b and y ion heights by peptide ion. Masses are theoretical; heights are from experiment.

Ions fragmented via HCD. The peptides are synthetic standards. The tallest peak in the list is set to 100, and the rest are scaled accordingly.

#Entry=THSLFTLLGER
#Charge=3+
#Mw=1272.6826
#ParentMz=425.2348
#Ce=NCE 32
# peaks
175.119=51 <y1>
237.637=6 <y4++>
239.114=28 <b2>
326.146=30 <b3>
361.183=100 <y3>
439.230=16 <b4>
474.267=98 <y4>
586.298=12 <b5>
587.351=22 <y5>
687.346=13 <b6>
800.430=4 <b7>

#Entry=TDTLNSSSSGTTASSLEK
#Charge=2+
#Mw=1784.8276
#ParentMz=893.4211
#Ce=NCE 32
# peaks
147.113=8 <y1>
217.082=37 <b2>
276.155=9 <y2>
318.130=55 <b3>
389.239=10 <y3>
476.271=15 <y4>
545.257=9 <b5>
563.304=29 <y5>
634.341=18 <y6>
735.388=16 <y7>
836.436=10 <y8>
893.457=100 <y9>
980.490=40 <y10>
1067.521=46 <y11>
1154.554=48 <y12>
1241.586=58 <y13>
1355.629=54 <y14>
1468.713=7 <y15>

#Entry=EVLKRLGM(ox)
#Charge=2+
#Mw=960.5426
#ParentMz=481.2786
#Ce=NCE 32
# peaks
166.053=15 <y1>
223.075=12 <y2>
229.118=36 <b2>
310.681=6 <y5++>
336.159=5 <y3>
367.223=49 <y6++>
398.756=16 <b7++>
416.757=23 <y7++>
492.260=31 <y4>
620.355=67 <y5>
626.398=5 <b5>
733.439=100 <y6>
796.504=11 <b7>
832.507=5 <y7>

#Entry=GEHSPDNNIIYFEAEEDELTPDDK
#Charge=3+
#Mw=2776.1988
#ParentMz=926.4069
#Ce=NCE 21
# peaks
147.113=8 <y1>
262.140=7 <y2>
474.219=100 <y4>
482.710=11 <b9++>
575.267=38 <y5>
620.783=10 <b11++>
688.351=9 <y6>
694.318=5 <b12++>
758.839=8 <b13++>
794.357=8 <b14++>
817.394=13 <y7>
851.328=12 <b8>
932.421=19 <y8>
964.412=14 <b9>
980.913=9 <b17++>
1045.435=17 <b18++>
1077.496=25 <b10>
1101.977=16 <b19++>
1152.501=42 <b20++>
1190.506=12 <y10>
1240.559=11 <b11>
1261.543=20 <y11>
1390.586=8 <y12>
1537.654=5 <y13>

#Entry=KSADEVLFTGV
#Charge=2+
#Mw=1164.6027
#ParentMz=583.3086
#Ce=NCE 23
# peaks
118.086=15 <y1>
175.108=67 <y2>
276.155=63 <y3>
372.200=4 <b7++>
402.198=3 <b4>
423.224=23 <y4>
445.735=11 <b8++>
496.258=18 <b9++>
524.769=5 <b10++>
531.241=5 <b5>
536.308=10 <y5>
630.309=28 <b6>
635.376=1 <y6>
743.393=67 <b7>
890.462=100 <b8>
991.509=83 <b9>
1048.531=32 <b10>

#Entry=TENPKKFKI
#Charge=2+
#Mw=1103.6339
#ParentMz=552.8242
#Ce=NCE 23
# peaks
231.098=18 <b2>
260.197=6 <y2>
345.140=11 <b3>
437.779=40 <y7++>
487.277=100 <b8++>
502.300=6 <y8++>
698.383=5 <b6>
760.508=24 <y6>
845.452=7 <b7>
874.551=13 <y7>

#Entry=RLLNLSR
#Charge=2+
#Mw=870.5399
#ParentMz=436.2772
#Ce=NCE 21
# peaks
175.119=100 <y1>
262.151=6 <y2>
270.192=4 <b2>
349.221=5 <b6++>
383.277=9 <b3>
489.278=5 <y4>
602.362=10 <y5>
610.404=27 <b5>
697.436=60 <b6>
715.446=37 <y6>

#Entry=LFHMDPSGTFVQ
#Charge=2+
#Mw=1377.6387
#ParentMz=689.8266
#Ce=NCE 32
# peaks
147.076=100 <y1>
246.145=34 <y2>
261.160=39 <b2>
398.219=18 <b3>
493.724=10 <b9++>
529.259=6 <b4>
567.258=4 <b10++>
644.286=42 <b5>
741.339=4 <b6>
885.392=9 <b8>
986.440=34 <b9>
1133.508=38 <b10>
1232.577=22 <b11>

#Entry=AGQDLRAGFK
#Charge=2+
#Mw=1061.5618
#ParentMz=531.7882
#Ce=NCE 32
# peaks
129.066=26 <b2>
147.113=59 <y1>
257.124=10 <b3>
294.181=17 <y2>
346.216=15 <y6++>
351.203=9 <y3>
372.151=15 <b4>
403.730=5 <y7++>
422.240=15 <y4>
467.759=32 <y8++>
485.235=3 <b5>
496.270=100 <y9++>
578.341=21 <y5>
641.337=17 <b6>
691.425=60 <y6>
712.374=7 <b7>
769.395=34 <b8>
806.452=91 <y7>
916.464=52 <b9>
934.510=27 <y8>
991.532=20 <y9>

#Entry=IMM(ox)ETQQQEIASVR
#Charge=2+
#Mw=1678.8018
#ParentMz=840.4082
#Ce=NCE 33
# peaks
175.119=45 <y1>
245.132=33 <b2>
274.187=22 <y2>
361.219=66 <y3>
392.167=42 <b3>
432.257=100 <y4>
521.210=11 <b4>
545.341=56 <y5>
622.258=7 <b5>
674.383=57 <y6>
718.346=6 <y12++>
750.316=8 <b6>
783.866=2 <y13++>
802.442=90 <y7>
878.375=5 <b7>
930.500=99 <y8>
1006.433=2 <b8>
1058.559=93 <y9>
1135.476=3 <b9>
1159.607=97 <y10>
1288.649=83 <y11>
1435.685=17 <y12>

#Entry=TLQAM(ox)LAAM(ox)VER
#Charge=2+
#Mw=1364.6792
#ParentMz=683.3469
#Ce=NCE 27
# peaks
175.119=40 <y1>
215.139=44 <b2>
304.162=12 <y2>
343.198=52 <b3>
403.230=16 <y3>
414.235=18 <b4>
476.733=7 <y8++>
550.265=24 <y4>
561.270=18 <b5>
576.281=66 <y10++>
621.302=67 <y5>
674.354=51 <b6>
692.340=89 <y6>
745.391=14 <b7>
805.424=53 <y7>
952.459=56 <y8>
1023.496=100 <y9>
1151.555=42 <y10>

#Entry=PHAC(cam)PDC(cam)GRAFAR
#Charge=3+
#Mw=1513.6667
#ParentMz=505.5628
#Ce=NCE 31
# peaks
175.119=5 <y1>
235.119=34 <b2>
306.156=3 <b3>
419.211=31 <y7++>
464.262=2 <y4>
466.187=3 <b4>
525.251=15 <y9++>
605.266=27 <y10++>
640.785=100 <y11++>
678.266=2 <b6>
709.314=19 <y12++>

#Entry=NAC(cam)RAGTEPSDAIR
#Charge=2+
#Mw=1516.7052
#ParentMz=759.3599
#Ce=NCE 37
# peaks
175.119=59 <y1>
186.087=9 <b2>
346.118=9 <b3>
359.240=100 <y3>
502.219=18 <b4>
658.352=73 <y6>
731.325=5 <b7>
787.394=14 <y7>
860.368=55 <b8>
888.442=9 <y8>
945.464=36 <y9>
1016.501=41 <y10>
1159.480=68 <b11>
1230.517=18 <b12>
1343.601=9 <b13>

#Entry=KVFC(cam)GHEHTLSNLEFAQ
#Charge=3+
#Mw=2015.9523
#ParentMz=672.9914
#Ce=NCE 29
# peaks
147.076=100 <y1>
218.114=39 <y2>
365.182=7 <y3>
535.270=3 <b4>
548.753=2 <b9++>
605.295=7 <b10++>
648.811=7 <b11++>
705.833=34 <b12++>
729.350=2 <b6>
762.375=40 <b13++>
826.896=79 <b14++>
858.393=3 <b7>
900.430=22 <b15++>
935.949=16 <b16++>
995.452=3 <b8>
1209.583=3 <b10>